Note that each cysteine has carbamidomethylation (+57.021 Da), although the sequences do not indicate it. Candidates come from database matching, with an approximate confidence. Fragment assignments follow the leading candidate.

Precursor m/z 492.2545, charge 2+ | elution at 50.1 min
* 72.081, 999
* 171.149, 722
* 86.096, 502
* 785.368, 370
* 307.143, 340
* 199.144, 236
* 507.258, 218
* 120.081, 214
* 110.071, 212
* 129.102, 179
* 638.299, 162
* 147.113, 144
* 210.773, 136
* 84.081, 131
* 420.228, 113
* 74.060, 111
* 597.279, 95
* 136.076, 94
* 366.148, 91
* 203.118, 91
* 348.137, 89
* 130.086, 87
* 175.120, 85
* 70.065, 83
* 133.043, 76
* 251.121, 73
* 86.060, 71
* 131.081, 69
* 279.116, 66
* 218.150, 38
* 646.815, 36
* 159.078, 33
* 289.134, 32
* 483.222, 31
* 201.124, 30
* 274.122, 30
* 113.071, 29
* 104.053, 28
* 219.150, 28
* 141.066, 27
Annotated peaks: 147.113 -> y1, 307.143 -> y2, 420.228 -> y3, 507.258 -> y4, 638.299 -> y5, 785.368 -> y6, 199.144 -> b2, 129.102 -> y1-H2O, 130.086 -> y1-NH3, 289.134 -> y2-H2O, 171.149 -> a2, 201.124 -> internal-SL, 251.121 -> internal-FM-CO, 274.122 -> internal-LC, 279.116 -> internal-FM, 348.137 -> internal-FMS-H2O, 366.148 -> internal-FMS, 72.081 -> imm V, 84.081 -> imm K-NH3, 86.096 -> imm L/I, 104.053 -> imm M, 120.081 -> imm F, 133.043 -> imm C(cam)
Candidate sequences:
- VVFMSLCK (prob. 0.99)
Modified residues: only the fixed ones; Molecular formula: C44H74N10O11S2; Calculated mass: 982.4980 Da; Precursor error: -3.6 ppm; Protein: MAM domain-containing protein 2 (MAMDC2, Q7Z304); Residues: 469-476; Taxon: Homo sapiens; Observed mass: 982.494 Da

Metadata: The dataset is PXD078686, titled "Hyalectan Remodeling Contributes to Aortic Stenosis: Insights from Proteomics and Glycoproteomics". organism=Homo sapiens. Human aortic valve leaflets from heart transplant donors (controls) and from patients with calcific aortic valve disease, the latter split into noncalcified and calcified regions, were profiled by extracellular matrix proteomics to study hyalectan remodelling. This dataset holds the guanidine hydrochloride (core matrisome) extracts. The sample was digested using trypsin. Acquisition: HCD on Q Exactive HF.